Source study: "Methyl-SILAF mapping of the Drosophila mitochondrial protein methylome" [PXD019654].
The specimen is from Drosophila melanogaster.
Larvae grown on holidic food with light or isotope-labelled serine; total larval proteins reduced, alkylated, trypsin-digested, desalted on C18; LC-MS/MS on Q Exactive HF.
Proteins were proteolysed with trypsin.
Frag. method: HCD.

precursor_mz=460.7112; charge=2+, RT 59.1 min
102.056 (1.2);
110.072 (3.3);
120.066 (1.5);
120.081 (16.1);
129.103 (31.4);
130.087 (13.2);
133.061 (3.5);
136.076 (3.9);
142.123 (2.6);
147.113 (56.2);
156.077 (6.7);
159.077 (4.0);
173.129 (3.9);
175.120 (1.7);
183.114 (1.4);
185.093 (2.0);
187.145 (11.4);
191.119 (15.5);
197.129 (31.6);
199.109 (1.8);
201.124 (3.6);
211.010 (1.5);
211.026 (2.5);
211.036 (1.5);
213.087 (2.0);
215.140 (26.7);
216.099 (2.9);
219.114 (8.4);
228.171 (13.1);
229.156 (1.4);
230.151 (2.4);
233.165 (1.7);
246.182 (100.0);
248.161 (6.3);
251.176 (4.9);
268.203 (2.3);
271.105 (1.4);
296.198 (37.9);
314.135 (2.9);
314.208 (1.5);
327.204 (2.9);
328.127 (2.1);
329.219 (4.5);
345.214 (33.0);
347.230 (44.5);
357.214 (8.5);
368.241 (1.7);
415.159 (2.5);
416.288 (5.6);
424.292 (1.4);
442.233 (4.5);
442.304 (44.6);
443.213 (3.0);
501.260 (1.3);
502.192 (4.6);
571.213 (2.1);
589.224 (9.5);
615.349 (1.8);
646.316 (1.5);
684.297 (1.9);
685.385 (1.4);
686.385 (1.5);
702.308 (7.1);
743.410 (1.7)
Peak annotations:
156.077	y1+
271.105	y2+
328.127	y3+
415.159	y4+
502.192	y5+
589.224	y6+
702.308	y7+
219.114	b2+
571.213	y6-H2O+
684.297	y7-H2O+
191.119	a2+
110.072	H immonium
120.081	F immonium
Peptide candidates:
1. AFLSSSGDH | highly likely, 90%
Formula: C39H57N11O15 | Theoretical neutral mass: 919.4036 Da | Precursor mass error: +4.7 ppm | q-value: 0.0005 | Organism: Drosophila melanogaster | Neutral mass: 919.408 Da